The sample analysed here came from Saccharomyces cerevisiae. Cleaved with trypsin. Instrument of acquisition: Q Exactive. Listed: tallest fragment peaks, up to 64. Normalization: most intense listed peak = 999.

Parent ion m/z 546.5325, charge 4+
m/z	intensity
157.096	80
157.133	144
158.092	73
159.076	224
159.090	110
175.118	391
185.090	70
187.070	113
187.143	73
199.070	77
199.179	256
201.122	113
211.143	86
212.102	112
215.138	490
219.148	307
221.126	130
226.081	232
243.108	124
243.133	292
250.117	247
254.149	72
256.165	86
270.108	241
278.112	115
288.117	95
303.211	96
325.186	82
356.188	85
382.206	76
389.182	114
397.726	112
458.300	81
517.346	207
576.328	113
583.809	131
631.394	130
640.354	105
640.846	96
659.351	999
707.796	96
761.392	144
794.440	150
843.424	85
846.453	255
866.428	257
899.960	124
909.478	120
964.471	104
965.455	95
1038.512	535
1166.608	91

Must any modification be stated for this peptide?
No modification to report.

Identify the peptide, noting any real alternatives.
1. AAIENYNQLKEDYNTLKR [0.99]

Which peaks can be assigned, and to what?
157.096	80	n/a
157.133	144	n/a
158.092	73	y1-NH3
159.076	224	n/a
159.090	110	n/a
175.118	391	y1
185.090	70	n/a
187.070	113	n/a
187.143	73	n/a
199.070	77	n/a
199.179	256	n/a
201.122	113	n/a
211.143	86	n/a
212.102	112	n/a
215.138	490	n/a
219.148	307	n/a
221.126	130	n/a
226.081	232	n/a
243.108	124	n/a
243.133	292	n/a
250.117	247	n/a
254.149	72	n/a
256.165	86	b3
270.108	241	n/a
278.112	115	n/a
288.117	95	n/a
303.211	96	y2
325.186	82	n/a
356.188	85	internal NQL
382.206	76	n/a
389.182	114	n/a
397.726	112	y6 2+
458.300	81	n/a
517.346	207	y4
576.328	113	n/a
583.809	131	y9 2+
631.394	130	y5
640.354	105	y10 2+
640.846	96	n/a
659.351	999	n/a
707.796	96	n/a
761.392	144	y12 2+
794.440	150	y6
843.424	85	n/a
846.453	255	n/a
866.428	257	n/a
899.960	124	y14 2+
909.478	120	y7
964.471	104	y15 2+
965.455	95	n/a
1038.512	535	y8
1166.608	91	y9

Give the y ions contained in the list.
y1, y2, y4, y5, y6, y7, y8, y9, y10, y12, y14 and y15.